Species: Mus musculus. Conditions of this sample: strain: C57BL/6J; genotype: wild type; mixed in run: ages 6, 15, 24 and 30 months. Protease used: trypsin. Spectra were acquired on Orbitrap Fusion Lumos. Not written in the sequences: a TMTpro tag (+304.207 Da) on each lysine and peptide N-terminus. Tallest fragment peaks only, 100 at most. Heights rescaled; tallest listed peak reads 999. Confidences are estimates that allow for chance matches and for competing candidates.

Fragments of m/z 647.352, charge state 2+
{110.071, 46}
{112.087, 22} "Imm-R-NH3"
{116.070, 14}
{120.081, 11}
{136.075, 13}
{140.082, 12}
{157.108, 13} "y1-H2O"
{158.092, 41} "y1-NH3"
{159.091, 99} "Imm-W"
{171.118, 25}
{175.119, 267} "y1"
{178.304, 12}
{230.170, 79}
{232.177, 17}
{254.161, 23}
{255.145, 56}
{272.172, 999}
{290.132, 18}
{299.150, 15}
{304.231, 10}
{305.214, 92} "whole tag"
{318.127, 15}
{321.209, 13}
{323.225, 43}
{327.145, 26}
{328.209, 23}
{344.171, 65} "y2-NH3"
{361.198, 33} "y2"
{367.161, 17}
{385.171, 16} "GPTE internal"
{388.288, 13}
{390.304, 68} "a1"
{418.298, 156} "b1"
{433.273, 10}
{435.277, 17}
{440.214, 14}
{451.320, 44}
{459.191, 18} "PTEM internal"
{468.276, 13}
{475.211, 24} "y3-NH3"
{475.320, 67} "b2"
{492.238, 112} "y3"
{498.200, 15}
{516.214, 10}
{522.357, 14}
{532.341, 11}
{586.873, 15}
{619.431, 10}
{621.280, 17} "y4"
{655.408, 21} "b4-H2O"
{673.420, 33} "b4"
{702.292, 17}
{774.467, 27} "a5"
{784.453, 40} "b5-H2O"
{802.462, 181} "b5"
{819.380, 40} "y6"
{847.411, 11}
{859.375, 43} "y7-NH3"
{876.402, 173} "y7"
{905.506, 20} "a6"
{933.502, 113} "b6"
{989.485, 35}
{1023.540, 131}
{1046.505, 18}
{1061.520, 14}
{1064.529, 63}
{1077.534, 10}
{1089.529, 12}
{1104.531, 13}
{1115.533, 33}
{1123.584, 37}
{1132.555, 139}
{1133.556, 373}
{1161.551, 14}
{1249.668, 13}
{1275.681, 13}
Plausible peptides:
1. LGPTEMWR (99%)
PTMs: only the fixed ones; Protein match: Synemin (Synm, Q70IV5); Location: 1129-1136; Species: Mus musculus; Measured neutral mass: 1292.689 Da